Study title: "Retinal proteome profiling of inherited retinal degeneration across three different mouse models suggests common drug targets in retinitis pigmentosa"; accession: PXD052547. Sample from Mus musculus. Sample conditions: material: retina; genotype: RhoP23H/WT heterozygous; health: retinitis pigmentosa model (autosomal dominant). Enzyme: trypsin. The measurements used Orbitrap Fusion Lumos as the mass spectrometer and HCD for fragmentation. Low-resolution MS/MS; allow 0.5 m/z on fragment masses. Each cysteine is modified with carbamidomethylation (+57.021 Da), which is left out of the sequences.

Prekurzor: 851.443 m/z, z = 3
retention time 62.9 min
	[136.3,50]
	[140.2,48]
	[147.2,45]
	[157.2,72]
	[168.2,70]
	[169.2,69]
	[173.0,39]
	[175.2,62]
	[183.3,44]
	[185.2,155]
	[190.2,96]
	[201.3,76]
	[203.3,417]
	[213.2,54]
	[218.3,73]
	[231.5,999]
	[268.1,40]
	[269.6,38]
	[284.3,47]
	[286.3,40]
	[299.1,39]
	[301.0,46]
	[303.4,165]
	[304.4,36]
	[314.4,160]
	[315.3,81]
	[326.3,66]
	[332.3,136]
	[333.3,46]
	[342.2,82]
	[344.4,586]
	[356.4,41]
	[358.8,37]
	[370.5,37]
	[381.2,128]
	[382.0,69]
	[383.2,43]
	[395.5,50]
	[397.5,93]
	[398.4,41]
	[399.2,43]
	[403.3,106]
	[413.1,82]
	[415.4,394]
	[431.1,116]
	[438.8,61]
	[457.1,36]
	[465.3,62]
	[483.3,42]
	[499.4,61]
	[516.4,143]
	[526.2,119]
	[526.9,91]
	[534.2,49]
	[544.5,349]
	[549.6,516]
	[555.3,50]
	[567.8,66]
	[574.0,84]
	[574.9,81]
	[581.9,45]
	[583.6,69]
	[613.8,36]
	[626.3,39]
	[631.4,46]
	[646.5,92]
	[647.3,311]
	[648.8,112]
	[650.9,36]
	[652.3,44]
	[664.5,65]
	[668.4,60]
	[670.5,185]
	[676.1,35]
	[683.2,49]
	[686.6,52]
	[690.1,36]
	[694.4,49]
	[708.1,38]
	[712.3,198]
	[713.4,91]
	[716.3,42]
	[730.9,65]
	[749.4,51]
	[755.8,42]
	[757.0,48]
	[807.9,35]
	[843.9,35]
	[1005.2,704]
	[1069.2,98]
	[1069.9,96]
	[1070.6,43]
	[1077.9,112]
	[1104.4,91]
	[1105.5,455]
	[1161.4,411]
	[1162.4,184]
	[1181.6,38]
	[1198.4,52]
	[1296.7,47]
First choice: TELAEPIAIRPTSETVMYPAYAK picked at isotope +1
Conf.: medium, 80%
Competing matches: anything else [very low, 20%]
Observed mass: 2551.307 Da (M+1 peak)
Assigned peaks: {"b2": 231.5, "b3": 344.4, "y5": 549.6, "a2": 203.3, "y21++": 1161.4, "b4": 415.4, "b5": 544.5, "b12++": 647.3, "y6": 712.3, "a5": 516.4, "y19++": 1069.2, "b4-H2O": 397.5, "y6 13C": 713.4, "y2": 218.3, "imm(Y)": 136.3, "y1": 147.2}